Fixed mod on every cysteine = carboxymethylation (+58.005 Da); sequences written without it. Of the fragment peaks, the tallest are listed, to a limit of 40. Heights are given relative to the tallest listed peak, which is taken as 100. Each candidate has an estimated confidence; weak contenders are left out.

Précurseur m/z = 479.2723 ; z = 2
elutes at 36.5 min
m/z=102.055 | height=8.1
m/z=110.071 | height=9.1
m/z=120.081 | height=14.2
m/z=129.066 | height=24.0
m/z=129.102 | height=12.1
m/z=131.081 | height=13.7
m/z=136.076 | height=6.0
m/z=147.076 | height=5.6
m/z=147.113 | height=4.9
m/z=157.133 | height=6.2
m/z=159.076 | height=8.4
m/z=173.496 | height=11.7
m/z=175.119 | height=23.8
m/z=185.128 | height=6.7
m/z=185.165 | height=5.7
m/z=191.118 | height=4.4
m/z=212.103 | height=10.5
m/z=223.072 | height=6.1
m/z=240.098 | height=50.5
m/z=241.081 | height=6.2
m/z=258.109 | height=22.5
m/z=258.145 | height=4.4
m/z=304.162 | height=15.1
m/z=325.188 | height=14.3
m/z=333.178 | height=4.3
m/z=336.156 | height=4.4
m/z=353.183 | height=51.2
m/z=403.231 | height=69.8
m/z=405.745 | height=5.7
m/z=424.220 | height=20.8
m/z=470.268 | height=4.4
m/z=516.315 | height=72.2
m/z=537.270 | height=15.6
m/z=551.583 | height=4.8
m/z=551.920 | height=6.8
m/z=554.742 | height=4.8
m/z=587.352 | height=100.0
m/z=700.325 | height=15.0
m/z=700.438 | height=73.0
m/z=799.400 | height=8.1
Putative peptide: EQLAIVER, near certain, 99%
Monoisotopic mass: 956.5291 Da
Error: +1.0 ppm
Share of listed intensity explained: 71%
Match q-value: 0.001
Precursor neutral mass: 956.530 Da
Stretches of unproven order: E1-Q2
Identified fragments:
y1 +R: 175.119
y2 +E: 304.162
y3 +V: 403.231
y4 +I: 516.315
y5 +A: 587.352
y6 +L: 700.438
b2 +EQ: 258.109
y7-H2O²⁺: 405.745
b2-H2O: 240.098
b2-NH3: 241.081
b3-H2O: 353.183
b4-H2O: 424.220
a1: 102.055
prec-H2O²⁺: 470.268
internal LA-CO: 157.133
internal LA: 185.128

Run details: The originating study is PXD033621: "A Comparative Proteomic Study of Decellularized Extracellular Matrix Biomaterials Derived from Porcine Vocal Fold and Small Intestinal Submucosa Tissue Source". The sample was taken from Sus scrofa. Proteolysis was carried out with trypsin. Instrument used: Orbitrap Fusion.